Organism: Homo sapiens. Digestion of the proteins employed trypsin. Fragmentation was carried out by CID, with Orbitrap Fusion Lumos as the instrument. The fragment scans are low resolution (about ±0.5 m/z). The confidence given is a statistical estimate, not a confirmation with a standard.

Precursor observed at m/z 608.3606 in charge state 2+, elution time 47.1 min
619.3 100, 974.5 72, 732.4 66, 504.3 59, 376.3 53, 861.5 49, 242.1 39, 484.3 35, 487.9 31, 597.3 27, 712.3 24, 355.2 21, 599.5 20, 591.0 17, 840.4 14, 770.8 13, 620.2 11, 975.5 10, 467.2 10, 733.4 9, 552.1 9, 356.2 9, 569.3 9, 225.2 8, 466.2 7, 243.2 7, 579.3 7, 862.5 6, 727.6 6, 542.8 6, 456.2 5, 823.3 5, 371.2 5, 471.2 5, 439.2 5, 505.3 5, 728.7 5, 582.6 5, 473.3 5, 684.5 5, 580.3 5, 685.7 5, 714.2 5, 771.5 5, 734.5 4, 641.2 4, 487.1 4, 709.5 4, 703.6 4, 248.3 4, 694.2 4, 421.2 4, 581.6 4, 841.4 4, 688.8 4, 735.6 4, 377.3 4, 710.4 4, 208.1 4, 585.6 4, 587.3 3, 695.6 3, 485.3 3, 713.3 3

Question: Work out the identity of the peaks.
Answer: y1 (376.3), y2 (504.3), y3 (619.3), y4 (732.4), y5 (861.5), y6 (974.5), y6^2 (487.9), y7^2 (552.1), b2 (242.1), b3 (355.2), b4 (484.3), b5 (597.3), b6 (712.3), b7 (840.4), b2-NH3 (225.2), b4-H2O (466.2), b4-NH3 (467.2), b5-H2O (579.3), a4 (456.2), a5 (569.3), parent-H2O^2 (599.5), y1 M+1 (377.3), b4 M+1 (485.3), y2 M+1 (505.3), y3 M+1 (620.2), b6 M+1 (713.3), y4 M+1 (733.4), b7 M+1 (841.4), y5 M+1 (862.5), y6 M+1 (975.5)

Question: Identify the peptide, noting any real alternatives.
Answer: {"LQLEIDQK(+229.16)": "99%"}

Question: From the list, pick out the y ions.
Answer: y1, y2, y3, y4, y5, y6 and y7.

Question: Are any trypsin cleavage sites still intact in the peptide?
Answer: It has none.

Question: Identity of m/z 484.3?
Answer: The peak at m/z 484.3 is the ion b4, which here means the first 4 residues (LQLE), charge 1+.

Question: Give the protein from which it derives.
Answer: Nuclear migration protein nudC (NUDC, Q9Y266), residues 115 to 122.